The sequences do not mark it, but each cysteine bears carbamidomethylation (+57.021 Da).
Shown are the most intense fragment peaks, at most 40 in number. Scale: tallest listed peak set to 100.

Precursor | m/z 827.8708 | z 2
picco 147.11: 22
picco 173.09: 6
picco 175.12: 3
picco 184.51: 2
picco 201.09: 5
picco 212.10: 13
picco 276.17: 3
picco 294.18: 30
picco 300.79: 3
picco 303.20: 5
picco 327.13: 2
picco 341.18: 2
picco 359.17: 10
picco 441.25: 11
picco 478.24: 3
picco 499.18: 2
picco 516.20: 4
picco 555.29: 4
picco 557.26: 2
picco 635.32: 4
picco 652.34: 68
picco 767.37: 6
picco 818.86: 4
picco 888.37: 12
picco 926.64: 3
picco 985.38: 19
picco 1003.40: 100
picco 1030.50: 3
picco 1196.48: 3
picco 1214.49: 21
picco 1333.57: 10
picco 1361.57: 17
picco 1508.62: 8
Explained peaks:
y1+ 147.11
a2+ 173.09
b2+ 201.09
int. PN 212.10
y2-H2O+ 276.17
y2+ 294.18
int. DPN 327.13
int. PNF 359.17
y3+ 441.25
int. DRED 516.20
y4+ 555.29
y5-NH3+ 635.32
y5+ 652.34
y6+ 767.37
parent-H2O++ 818.86
b8+ 888.37
b9-H2O+ 985.38
b9+ 1003.40
b11-H2O+ 1196.48
b11+ 1214.49
a12+ 1333.57
b12+ 1361.57
b13+ 1508.62
Best candidate: EAATDREDDPNFFK - confident
Mass error: -0.0 ppm
Matched intensity: 93%
Bond coverage: 7 of 13
Cleavage: one end was not made by the enzyme

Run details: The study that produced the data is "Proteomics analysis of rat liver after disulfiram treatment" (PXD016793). The biological material was derived from Rattus norvegicus. Sample conditions: strain: Sprague-Dawley; material: liver; treatment: disulfiram; dose: 100 mg/kg body weight; medium: standard diet; time: 12 weeks. The proteins had been digested by trypsin. Spectra from Q Exactive, fragmentation method HCD.